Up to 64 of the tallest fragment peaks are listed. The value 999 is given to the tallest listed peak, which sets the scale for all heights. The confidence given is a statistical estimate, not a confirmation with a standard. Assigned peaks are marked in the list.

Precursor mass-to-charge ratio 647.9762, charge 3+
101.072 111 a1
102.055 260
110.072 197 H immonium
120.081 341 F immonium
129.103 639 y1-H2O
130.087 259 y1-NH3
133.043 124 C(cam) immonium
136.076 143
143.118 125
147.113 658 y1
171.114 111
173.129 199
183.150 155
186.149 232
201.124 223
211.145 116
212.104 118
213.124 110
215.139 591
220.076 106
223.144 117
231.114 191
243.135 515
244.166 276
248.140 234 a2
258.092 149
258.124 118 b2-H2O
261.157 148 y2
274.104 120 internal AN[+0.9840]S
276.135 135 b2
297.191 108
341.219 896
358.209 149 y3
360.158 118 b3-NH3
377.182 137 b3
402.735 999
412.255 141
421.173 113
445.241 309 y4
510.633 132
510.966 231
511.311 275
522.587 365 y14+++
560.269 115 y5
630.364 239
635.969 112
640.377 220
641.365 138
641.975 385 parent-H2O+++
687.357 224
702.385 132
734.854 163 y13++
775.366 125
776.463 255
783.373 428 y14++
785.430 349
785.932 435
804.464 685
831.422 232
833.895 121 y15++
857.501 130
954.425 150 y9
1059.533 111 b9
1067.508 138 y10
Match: QFTPC[+57.0215]QLLADHAN[+0.9840]SPNK, probability 0.99
Chemical formula: C83H128N24O28S
Theoretical neutral mass: 1940.9051 Da
Bonds covered: 11 of 16
Source protein: Trifunctional enzyme subunit alpha, mitochondrial (HADHA, P40939)
Residues: 743-759
Precursor neutral mass: 1940.907 Da
Residues the ladder does not order: Q1-F2, C5-L7, D10-A12

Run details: The sample analysed here came from Homo sapiens. Recorded for this sample: method: Q Exactive, LC-MS/MS. Digest: trypsin. Fragmentation was done with HCD.